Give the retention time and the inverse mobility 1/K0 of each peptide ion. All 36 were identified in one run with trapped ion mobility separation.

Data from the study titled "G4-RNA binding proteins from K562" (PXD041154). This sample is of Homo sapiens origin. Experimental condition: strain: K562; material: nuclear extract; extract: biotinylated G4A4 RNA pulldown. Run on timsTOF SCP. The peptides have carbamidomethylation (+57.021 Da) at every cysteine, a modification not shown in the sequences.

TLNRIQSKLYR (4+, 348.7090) RT 14.0 min; 1/K0 = 0.696
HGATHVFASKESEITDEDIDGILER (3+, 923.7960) RT 26.7 min; 1/K0 = 0.992
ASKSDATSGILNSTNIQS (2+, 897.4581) RT 21.3 min; 1/K0 = 1.074
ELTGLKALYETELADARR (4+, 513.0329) RT 30.7 min; 1/K0 = 0.813
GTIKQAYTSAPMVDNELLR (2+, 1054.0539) RT 26.3 min; 1/K0 = 1.204
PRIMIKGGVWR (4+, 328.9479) RT 18.9 min; 1/K0 = 0.695
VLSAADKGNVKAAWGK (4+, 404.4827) RT 15.1 min; 1/K0 = 0.798
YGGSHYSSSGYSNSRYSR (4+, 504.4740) RT 11.4 min; 1/K0 = 0.827
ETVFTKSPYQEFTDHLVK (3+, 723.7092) RT 29.6 min; 1/K0 = 0.952
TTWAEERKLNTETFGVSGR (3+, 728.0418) RT 21.7 min; 1/K0 = 0.945
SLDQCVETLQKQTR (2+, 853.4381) RT 20.8 min; 1/K0 = 1.065
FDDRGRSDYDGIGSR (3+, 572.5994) RT 14.5 min; 1/K0 = 0.842
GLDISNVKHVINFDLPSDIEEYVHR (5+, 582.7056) RT 39.2 min; 1/K0 = 0.855
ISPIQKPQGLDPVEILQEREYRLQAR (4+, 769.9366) RT 30.0 min; 1/K0 = 0.981
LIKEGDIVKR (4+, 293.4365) RT 12.8 min; 1/K0 = 0.649
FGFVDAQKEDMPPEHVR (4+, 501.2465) RT 21.6 min; 1/K0 = 0.823
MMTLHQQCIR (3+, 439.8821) RT 15.9 min; 1/K0 = 0.783
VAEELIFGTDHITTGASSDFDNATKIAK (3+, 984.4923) RT 30.6 min; 1/K0 = 1.144
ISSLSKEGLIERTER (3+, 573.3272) RT 17.0 min; 1/K0 = 0.883
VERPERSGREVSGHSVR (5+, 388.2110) RT 6.6 min; 1/K0 = 0.741
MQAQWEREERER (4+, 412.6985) RT 12.8 min; 1/K0 = 0.689
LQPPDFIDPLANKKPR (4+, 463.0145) RT 26.7 min; 1/K0 = 0.758
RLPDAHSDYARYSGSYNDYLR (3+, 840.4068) RT 22.0 min; 1/K0 = 0.954
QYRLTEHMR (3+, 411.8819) RT 12.5 min; 1/K0 = 0.714
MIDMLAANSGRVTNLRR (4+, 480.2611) RT 22.3 min; 1/K0 = 0.785
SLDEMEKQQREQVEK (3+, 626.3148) RT 13.9 min; 1/K0 = 0.850
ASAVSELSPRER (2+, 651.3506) RT 14.1 min; 1/K0 = 0.972
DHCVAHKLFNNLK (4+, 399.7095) RT 16.7 min; 1/K0 = 0.729
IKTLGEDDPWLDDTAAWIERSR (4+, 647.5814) RT 38.1 min; 1/K0 = 0.883
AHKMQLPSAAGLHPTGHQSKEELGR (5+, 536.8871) RT 14.8 min; 1/K0 = 0.880
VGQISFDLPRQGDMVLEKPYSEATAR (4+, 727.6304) RT 30.3 min; 1/K0 = 0.986
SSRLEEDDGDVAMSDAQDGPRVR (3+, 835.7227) RT 17.5 min; 1/K0 = 1.018
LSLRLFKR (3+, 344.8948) RT 20.8 min; 1/K0 = 0.684
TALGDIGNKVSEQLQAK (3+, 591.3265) RT 28.3 min; 1/K0 = 0.865
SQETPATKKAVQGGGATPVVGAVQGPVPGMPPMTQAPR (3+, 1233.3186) RT 24.3 min; 1/K0 = 1.128
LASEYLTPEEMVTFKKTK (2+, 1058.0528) RT 25.9 min; 1/K0 = 1.218